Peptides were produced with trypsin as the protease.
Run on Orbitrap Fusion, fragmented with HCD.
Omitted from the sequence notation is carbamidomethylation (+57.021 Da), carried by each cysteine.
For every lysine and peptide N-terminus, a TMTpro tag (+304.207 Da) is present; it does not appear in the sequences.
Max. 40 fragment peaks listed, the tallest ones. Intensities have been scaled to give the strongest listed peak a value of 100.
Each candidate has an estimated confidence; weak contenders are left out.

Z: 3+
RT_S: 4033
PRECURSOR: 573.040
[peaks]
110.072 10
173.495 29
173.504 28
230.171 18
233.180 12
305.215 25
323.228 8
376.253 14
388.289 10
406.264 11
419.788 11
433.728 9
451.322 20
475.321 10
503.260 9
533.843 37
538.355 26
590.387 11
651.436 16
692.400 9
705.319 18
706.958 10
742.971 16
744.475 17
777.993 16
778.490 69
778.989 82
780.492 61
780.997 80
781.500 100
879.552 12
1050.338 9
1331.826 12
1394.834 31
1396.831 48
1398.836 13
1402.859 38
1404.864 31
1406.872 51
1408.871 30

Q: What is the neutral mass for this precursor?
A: First m/z − 1.00728, then × 3: 1716.098 Da.

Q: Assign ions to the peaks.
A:
- 451.322: y1 +K
- 538.355: y2 +S
- 651.436: y3 +I
- 879.552: y5 +VE
- 406.264: b1 +T
- 419.788: b2++ +K
- 533.843: b4++ +VE
- 590.387: b5++ +I
- 305.215: cleaved tag

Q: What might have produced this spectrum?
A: {"TKVEISK": 0.99}